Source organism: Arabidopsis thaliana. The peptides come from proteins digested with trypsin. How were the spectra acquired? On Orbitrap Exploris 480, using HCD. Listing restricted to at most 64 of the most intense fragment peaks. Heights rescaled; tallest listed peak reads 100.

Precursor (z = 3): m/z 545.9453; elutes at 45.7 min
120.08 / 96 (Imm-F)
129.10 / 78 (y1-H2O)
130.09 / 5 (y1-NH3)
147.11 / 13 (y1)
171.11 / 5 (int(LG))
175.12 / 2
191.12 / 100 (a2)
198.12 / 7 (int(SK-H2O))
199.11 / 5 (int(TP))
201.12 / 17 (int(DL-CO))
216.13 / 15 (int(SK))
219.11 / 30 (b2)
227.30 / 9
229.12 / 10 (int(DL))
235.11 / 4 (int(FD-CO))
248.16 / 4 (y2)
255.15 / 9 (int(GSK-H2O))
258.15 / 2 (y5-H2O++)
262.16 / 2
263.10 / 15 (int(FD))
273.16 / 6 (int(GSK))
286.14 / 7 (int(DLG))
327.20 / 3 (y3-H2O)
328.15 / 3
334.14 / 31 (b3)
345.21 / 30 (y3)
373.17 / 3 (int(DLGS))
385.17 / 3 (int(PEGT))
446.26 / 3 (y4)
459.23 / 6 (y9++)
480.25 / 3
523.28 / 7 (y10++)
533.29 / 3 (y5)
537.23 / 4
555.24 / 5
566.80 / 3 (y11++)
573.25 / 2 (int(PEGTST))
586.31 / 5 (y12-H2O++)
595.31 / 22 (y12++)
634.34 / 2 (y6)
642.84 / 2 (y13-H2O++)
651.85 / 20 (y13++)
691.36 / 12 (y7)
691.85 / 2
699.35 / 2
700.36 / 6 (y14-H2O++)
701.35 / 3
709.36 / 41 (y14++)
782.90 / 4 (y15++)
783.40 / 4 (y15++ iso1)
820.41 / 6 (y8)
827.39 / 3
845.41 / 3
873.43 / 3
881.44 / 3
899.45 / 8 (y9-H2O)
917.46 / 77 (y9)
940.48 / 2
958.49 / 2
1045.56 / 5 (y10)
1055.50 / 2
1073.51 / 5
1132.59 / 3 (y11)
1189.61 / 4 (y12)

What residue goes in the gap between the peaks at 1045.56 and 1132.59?
The interval measures 87.03 and matches serine (S), residue mass 87.03.

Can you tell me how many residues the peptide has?
Residues: 16.

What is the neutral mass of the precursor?
Neutral mass = 3 × (m/z − 1.00728) = 1634.814 Da.

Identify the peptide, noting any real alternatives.
1. AFDLGSKPEGTSTPTK	99%

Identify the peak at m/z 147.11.
m/z 147.11 represents y1, namely the last residue (K), charge 1+.

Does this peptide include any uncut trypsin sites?
The peptide contains none.